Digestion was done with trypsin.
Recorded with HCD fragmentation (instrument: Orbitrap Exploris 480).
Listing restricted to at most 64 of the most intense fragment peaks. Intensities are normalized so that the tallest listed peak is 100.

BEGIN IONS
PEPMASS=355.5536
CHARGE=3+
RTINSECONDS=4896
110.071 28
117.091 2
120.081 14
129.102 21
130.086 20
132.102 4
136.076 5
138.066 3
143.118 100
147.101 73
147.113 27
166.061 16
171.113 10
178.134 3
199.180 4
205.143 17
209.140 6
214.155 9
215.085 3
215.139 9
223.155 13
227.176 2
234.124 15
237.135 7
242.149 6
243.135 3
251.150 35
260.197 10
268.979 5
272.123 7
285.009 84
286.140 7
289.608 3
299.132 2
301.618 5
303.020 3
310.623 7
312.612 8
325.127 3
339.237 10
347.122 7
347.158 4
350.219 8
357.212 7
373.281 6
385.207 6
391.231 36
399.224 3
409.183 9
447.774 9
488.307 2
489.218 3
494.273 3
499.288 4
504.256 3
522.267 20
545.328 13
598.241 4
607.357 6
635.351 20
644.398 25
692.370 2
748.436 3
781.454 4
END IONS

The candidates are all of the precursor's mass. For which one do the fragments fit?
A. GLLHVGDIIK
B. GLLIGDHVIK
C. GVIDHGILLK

A (GLLHVGDIIK).

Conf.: 99%
Fragment matches: {"y1": 147.11, "y2": 260.20, "y3": 373.28, "y4": 488.31, "y5": 545.33, "y6": 644.40, "y7": 781.45, "y7++": 391.23, "y8++": 447.77, "b2": 171.11, "b7": 692.37, "y1-H2O": 129.10, "y1-NH3": 130.09, "a2": 143.12, "internal-VGD": 272.12, "internal-GDI": 286.14, "internal-LHV": 350.22, "internal-VGDI": 385.21, "internal-GDII": 399.22, "internal-HVGD": 409.18, "H immonium": 110.07}